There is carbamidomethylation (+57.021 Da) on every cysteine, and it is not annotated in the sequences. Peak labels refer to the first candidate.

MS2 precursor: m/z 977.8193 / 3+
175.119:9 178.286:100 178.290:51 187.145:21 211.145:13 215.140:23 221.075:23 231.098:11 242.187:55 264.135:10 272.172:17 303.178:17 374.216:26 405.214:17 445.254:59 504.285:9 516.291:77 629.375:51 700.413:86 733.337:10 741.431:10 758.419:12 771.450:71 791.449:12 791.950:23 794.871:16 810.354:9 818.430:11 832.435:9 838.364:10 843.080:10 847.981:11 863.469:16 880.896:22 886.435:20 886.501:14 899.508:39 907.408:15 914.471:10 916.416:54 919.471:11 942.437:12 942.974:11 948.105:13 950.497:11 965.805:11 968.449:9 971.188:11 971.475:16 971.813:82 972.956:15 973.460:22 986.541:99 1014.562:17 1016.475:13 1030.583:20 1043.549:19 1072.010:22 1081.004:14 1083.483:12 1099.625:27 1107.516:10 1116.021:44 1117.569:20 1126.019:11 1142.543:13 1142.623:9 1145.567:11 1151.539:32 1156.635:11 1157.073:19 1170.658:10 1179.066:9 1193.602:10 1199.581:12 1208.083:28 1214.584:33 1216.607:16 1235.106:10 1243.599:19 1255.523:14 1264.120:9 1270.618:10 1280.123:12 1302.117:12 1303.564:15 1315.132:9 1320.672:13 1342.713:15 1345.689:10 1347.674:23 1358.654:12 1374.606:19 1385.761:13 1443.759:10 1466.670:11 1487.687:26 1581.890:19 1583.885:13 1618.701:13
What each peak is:
a2	264.14
b3	405.21
b4	504.29
y25(3+)	843.08
y18(2+)	886.44
y19(2+)	942.97
prec-H2O(3+)	971.81
y21(2+)	1072.01
y23(2+)	1157.07
y24(2+)	1214.58
y25(2+)	1264.12
y26(2+)	1320.67
Shortlist:
1) QYLVDGLEEIGVVCQQAGGHAAFVDAGK	less likely, 35%

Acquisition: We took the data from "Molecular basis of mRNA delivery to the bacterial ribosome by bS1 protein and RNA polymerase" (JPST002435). organism=Escherichia coli. Recorded for this sample: fraction: peptide SEC fraction 7. Peptides were generated by digestion with trypsin. MS/MS on Orbitrap Fusion Lumos, fragmentation by HCD.